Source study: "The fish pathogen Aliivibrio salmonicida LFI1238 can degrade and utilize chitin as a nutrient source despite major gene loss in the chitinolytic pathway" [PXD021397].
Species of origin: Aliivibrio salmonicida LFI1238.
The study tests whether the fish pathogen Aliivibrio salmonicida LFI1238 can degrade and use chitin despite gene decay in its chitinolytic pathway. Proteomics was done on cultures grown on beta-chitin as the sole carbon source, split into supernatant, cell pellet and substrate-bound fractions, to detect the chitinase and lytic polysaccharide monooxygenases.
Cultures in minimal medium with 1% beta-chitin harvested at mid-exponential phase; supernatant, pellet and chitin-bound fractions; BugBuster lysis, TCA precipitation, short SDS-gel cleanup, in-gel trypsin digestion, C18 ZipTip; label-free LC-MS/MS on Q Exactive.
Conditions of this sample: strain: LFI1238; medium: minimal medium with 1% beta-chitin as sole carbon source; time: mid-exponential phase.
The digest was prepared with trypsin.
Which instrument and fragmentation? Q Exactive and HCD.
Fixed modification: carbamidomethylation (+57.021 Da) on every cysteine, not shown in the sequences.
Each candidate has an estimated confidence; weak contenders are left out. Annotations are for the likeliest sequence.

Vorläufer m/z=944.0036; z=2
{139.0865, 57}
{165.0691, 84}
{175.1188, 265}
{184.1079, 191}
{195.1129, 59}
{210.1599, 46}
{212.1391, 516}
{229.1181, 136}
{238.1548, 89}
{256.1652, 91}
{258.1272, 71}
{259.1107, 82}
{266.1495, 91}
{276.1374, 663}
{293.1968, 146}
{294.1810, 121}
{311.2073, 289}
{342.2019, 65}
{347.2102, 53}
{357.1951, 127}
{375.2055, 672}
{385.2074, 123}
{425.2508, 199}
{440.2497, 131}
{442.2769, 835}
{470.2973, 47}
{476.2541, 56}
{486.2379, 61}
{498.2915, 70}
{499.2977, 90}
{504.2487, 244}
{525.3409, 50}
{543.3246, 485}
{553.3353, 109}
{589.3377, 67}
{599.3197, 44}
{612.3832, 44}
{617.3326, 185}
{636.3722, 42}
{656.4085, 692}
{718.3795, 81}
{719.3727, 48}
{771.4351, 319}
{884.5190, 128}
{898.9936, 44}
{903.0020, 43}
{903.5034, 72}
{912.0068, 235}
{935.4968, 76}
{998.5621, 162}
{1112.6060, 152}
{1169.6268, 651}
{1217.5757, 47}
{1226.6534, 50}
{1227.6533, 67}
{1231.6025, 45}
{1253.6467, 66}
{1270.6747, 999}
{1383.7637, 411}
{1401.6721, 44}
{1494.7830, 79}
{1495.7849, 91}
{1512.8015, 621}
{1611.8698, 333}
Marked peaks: 175.1188 = y1, 442.2769 = y4, 543.3246 = y5, 656.4085 = y6, 771.4351 = y7, 884.5190 = y8, 998.5621 = y9, 1112.6060 = y10, 1169.6268 = y11, 1270.6747 = y12, 1383.7637 = y13, 1512.8015 = y14, 1611.8698 = y15, 276.1374 = b2, 375.2055 = b3, 504.2487 = b4, 617.3326 = b5, 718.3795 = b6, 1231.6025 = b11, 425.2508 = y4-NH3, 1253.6467 = y12-NH3, 1494.7830 = y14-H2O, 1495.7849 = y14-NH3, 212.1391 = b2-CH4SO, 258.1272 = b2-H2O, 259.1107 = b2-NH3, 311.2073 = b3-CH4SO, 357.1951 = b3-H2O, 440.2497 = b4-CH4SO, 486.2379 = b4-H2O, 553.3353 = b5-CH4SO, 599.3197 = b5-H2O, 347.2102 = a3, 476.2541 = a4, 589.3377 = a5, 912.0068 = prec-CH4SO^2, 935.4968 = prec-NH3^2, 229.1181 = internal VE, 342.2019 = internal VEI, 470.2973 = internal KVEI
Match: M[Oxidation]KVEITGNNIDITPGIR
Estimated probability: 99%
Modifications: oxidation on M1
Theoretical neutral mass: 1885.9931 Da
Backbone bonds with an ion: 13 of 16
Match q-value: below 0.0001
From protein: Ribosome-associated inhibitor A (raiA, B6EGD2)
Residues whose order the peaks leave open: M1-K2, P14-I16